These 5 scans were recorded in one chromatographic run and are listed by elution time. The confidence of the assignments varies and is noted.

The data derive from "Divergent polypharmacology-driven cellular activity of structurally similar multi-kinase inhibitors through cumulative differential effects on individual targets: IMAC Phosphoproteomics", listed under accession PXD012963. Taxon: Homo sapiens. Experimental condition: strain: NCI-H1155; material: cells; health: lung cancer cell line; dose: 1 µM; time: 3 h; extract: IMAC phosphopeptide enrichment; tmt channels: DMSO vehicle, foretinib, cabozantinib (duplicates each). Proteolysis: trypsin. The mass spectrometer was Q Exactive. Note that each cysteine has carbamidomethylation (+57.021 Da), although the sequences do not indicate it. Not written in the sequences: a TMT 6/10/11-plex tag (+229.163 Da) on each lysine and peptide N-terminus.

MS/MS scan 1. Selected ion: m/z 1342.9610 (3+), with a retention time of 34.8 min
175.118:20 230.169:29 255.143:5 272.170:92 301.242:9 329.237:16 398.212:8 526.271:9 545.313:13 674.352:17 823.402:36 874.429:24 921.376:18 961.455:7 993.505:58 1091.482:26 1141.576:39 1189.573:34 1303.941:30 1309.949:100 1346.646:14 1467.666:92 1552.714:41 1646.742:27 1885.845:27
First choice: VSEEAESQQQWDTSKGEQVSQN(deam)GLPAEQGS(ph)PR isolated at M+1
Est. probability: 90%
Ions assigned: 175.118 (y1); 230.169 (cleaved tag); 255.143 (y2-NH3); 272.170 (y2); 301.242 (a1); 329.237 (b1); 398.212 (y4-H3PO4); 526.271 (y5-H3PO4); 545.313 (b3); 674.352 (b4); 823.402 (y8-H3PO4); 874.429 (b6); 921.376 (y8); 961.455 (b7); 993.505 (y10-H3PO4); 1091.482 (y10); 1141.576 (y20-H3PO4++); 1189.573 (b17++); 1346.646 (b20++); 1646.742 (b12)

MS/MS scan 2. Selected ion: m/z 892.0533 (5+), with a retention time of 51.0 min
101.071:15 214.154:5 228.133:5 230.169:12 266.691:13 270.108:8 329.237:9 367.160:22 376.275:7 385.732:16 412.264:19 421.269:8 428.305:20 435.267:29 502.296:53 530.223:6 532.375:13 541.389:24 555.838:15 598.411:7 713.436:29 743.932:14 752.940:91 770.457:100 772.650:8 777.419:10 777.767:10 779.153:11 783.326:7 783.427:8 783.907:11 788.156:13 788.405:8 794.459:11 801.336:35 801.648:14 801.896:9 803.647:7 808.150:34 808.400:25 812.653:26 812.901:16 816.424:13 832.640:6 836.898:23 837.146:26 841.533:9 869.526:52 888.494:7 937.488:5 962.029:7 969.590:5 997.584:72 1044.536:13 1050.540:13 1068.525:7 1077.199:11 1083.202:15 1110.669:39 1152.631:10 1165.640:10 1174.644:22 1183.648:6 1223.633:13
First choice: VVLGDGVQLPPGDYSTT(ph)PGGTLFSTT(ph)PGGTRIIYDRK isolated at M+2
Est. probability: 55%
Other contenders: VVLGDGVQLPPGDYS(ph)TTPGGTLFSTT(ph)PGGTRIIYDRK isolated at M+2 (15%); VVLGDGVQLPPGDY(ph)STTPGGTLFSTT(ph)PGGTRIIYDRK isolated at M+2 (5%); none of these (25%)
Ions assigned (top candidate): 101.071 (Q immonium); 228.133 (internal VQ); 230.169 (cleaved tag); 266.691 (y2++); 270.108 (internal PGD); 329.237 (b1); 367.160 (internal PPGD); 376.275 (y1); 428.305 (b2); 502.296 (y11+++); 530.223 (internal PPGDY); 532.375 (y2); 541.389 (b3); 598.411 (b4); 713.436 (b5); 743.932 (y11-H2O++); 752.940 (y11++); 770.457 (b6); 794.459 (y12-H3PO4++); 841.533 (a7); 869.526 (b7); 888.494 (y14-H3PO4++); 937.488 (y14++); 962.029 (y15-H3PO4++); 969.590 (a8); 997.584 (b8); 1110.669 (b9); 1174.644 (y20-H3PO4++); 1223.633 (y20++)

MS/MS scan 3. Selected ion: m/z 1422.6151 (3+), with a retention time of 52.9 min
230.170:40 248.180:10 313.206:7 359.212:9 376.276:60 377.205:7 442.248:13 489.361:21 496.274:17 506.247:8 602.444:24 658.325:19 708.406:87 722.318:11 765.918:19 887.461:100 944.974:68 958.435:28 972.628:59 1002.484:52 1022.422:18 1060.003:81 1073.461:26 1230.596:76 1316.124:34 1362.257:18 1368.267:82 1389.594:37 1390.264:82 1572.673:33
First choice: M(ox)ESEGGADDS(ph)AEEGDLLDDDDNEDRGDDQLELIK isolated at M+1
Est. probability: 85%
Other contenders: none of these (15%)
Ions assigned: 230.170 (cleaved tag); 376.276 (y1); 377.205 (b1); 442.248 (b2-CH4SO); 489.361 (y2); 506.247 (b2); 602.444 (y3); 658.325 (b4-CH4SO); 708.406 (y10++); 722.318 (b4); 765.918 (y11++); 887.461 (y13++); 944.974 (y14++); 958.435 (b8-CH4SO); 972.628 (y6); 1002.484 (y15++); 1022.422 (b8); 1060.003 (y16++); 1073.461 (b9-CH4SO); 1230.596 (y19++)

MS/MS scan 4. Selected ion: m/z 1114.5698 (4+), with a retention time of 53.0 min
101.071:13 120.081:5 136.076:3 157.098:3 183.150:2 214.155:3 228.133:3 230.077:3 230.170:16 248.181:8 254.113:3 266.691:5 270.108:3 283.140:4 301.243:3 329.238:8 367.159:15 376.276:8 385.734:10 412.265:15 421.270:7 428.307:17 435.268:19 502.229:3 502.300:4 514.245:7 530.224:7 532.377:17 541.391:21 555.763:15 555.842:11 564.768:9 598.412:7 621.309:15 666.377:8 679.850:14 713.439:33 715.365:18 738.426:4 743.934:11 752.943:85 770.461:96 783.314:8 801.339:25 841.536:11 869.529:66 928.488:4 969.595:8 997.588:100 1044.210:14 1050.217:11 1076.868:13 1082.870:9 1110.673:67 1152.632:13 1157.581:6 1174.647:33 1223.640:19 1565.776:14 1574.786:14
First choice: VVLGDGVQLPPGDYSTT(ph)PGGTLFSTT(ph)PGGTRIIYDRK isolated at M+1
Est. probability: 30%
Other contenders: VVLGDGVQLPPGDYSTT(ph)PGGTLFS(ph)TTPGGTRIIYDRK isolated at M+1 (15%); VVLGDGVQLPPGDYS(ph)TTPGGTLFSTT(ph)PGGTRIIYDRK isolated at M+1 (10%); VVLGDGVQLPPGDYSTT(ph)PGGT(ph)LFSTTPGGTRIIYDRK isolated at M+1 (5%); none of these (40%)
Ions assigned (top candidate): 101.071 (Q immonium); 120.081 (F immonium); 136.076 (Y immonium); 157.098 (internal GV); 228.133 (internal VQ); 230.077 (internal GDG); 230.170 (cleaved tag); 266.691 (y2++); 270.108 (internal PGD); 301.243 (a1); 329.238 (b1); 367.159 (internal PPGD); 376.276 (y1); 428.307 (b2); 502.300 (y11+++); 530.224 (internal PPGDY); 532.377 (y2); 541.391 (b3); 598.412 (b4); 713.439 (b5); 743.934 (y11-H2O++); 752.943 (y11++); 770.461 (b6); 841.536 (a7); 869.529 (b7); 928.488 (y14-H2O++); 969.595 (a8); 997.588 (b8); 1110.673 (b9); 1174.647 (y20-H3PO4++); 1223.640 (y20++)

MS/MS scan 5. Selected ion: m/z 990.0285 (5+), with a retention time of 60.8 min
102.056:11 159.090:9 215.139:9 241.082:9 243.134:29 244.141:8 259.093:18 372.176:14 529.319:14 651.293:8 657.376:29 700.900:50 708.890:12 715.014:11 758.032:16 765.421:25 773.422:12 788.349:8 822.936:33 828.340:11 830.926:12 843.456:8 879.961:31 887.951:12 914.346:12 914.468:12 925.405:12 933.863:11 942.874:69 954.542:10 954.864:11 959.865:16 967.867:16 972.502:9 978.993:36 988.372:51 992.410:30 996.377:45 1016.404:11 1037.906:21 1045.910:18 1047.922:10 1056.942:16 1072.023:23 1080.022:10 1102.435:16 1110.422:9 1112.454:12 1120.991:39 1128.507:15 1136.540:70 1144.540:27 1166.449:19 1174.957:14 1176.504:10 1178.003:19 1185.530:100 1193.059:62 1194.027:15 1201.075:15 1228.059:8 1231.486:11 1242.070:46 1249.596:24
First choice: EGIQWEAKEDNS(ph)EGEEILEEVGGDLEEEDDHHM(ox)EFCR isolated at M+2
Est. probability: 98%
Ions assigned: 102.056 (E immonium); 159.090 (W immonium); 215.139 (internal EI-CO); 241.082 (internal EE-H2O); 243.134 (internal EI); 259.093 (internal EE); 372.176 (internal EEI); 529.319 (b3); 657.376 (b4); 700.900 (b8++); 765.421 (b9++); 822.936 (b10++); 843.456 (b5); 879.961 (b11++); 914.468 (b12-H3PO4++); 967.867 (y15++); 972.502 (b6); 978.993 (b13-H3PO4++); 996.377 (y16++); 1045.910 (y17++); 1072.023 (b15-H3PO4++); 1110.422 (y18++); 1136.540 (b16-H3PO4++); 1166.449 (y19-NH3++); 1174.957 (y19++); 1185.530 (b16++); 1231.486 (y20++); 1242.070 (b17++)